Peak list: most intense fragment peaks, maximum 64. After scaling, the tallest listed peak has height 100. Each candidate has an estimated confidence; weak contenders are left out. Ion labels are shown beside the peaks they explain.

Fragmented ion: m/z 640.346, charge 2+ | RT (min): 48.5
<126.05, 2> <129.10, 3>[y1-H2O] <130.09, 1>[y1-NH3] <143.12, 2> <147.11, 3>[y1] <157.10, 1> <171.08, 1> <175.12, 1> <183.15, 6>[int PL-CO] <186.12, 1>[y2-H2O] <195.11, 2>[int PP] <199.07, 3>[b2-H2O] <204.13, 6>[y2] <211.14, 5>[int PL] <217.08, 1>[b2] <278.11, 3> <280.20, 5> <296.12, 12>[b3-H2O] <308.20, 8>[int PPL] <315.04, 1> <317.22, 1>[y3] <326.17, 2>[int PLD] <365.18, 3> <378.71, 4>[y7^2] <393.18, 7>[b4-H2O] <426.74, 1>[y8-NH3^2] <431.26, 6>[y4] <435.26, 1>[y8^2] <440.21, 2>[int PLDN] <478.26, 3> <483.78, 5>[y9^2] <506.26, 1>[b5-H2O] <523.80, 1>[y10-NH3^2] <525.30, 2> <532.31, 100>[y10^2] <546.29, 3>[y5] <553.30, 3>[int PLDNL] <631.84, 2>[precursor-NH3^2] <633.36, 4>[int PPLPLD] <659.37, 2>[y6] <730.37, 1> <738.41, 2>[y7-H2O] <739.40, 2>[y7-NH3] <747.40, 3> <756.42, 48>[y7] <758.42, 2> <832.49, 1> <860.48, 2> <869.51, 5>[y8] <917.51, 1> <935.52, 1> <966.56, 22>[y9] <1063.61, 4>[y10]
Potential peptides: {"ESPPLPLDNLGK": 0.99}
Elemental formula: C57H94N14O19
From protein: Polyunsaturated fatty acid lipoxygenase ALOX15B (ALOX15B, O15296)
Protein positions: 32-43
Protein's organism: Homo sapiens
Observed mass: 1278.677 Da

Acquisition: Source organism: Homo sapiens. For these spectra the fragmentation method was HCD.